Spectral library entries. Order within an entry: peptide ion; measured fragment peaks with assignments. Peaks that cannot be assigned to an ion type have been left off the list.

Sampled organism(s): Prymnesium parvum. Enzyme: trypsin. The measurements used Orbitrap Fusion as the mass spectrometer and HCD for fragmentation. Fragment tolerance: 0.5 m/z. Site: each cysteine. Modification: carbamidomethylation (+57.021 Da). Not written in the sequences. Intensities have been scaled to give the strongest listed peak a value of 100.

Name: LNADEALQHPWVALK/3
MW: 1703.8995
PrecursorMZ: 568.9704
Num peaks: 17
147.15 98 y1
200.14 31 a2
211.11 35 b2-17
228.16 58 b2
260.28 37 y2
282.17 14 b3-17
331.21 47 y3
419.18 14 b8-18(2+)
430.31 39 y4
616.29 22 y5
703.79 22 y12(2+)
713.44 100 y6
739.36 36 y13(2+)
796.43 17 y14(2+)
850.47 56 y7
978.59 29 y8
1091.64 13 y9
Assignment confidence: firm

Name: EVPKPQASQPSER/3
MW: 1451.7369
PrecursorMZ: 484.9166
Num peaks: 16
157.11 90 y1-18
175.13 27 y1
201.17 100 a2
211.05 11 b2-18
229.15 7 b2
244.59 12 y4(2+)
304.09 10 y2
488.24 76 y4
500.26 20 y9(2+)
564.38 7 y10(2+)
599.23 6 y5-17
616.40 7 y5
703.47 19 y6
774.38 24 y7
902.36 7 y8
999.53 51 y9
Assignment confidence: firm

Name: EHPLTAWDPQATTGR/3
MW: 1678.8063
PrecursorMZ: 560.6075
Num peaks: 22
159.09 45 W immonium
175.17 11 y1
215.20 7 y2-17
232.21 6 y2
249.15 19 b2-18
267.19 31 b2
316.19 6 y3-17
333.22 9 y3
365.69 83 y7(2+)
434.27 40 y4
459.25 6 b4-18
477.28 10 b4
487.28 7 y5-18
505.33 100 y5
578.32 9 b5
616.29 19 y6-17
631.37 31 b6-18
633.32 40 y6
730.46 91 y7
835.42 10 b7
845.45 8 y8
950.52 34 b8
Assignment confidence: firm

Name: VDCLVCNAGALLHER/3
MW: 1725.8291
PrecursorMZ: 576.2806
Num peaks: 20
157.09 19 y1-18
175.15 56 y1
187.10 49 a2
215.13 51 b2
304.25 27 y2
375.19 64 b3
441.28 53 y3
488.23 19 b4
554.38 68 y4
570.83 30 y10(2+)
620.35 31 y11(2+)
667.38 47 y5
738.33 16 y6
795.47 100 y7
796.48 29 y7 M+1
866.56 41 y8
980.54 45 y9
981.54 16 y9 M+1
1140.67 63 y10
1239.70 19 y11
Assignment confidence: firm

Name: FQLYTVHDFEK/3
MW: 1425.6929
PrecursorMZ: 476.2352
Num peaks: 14
120.21 100 F immonium
129.15 35 y1-18
136.09 74 Y immonium
147.20 27 y1
276.13 28 y2 or b2
338.18 12 y5(2+)
423.31 14 y3
438.26 8 y7(2+)
519.68 6 y8(2+)
538.35 17 y4
675.29 29 y5
774.39 19 y6
875.34 31 y7
1038.46 11 y8
Assignment confidence: firm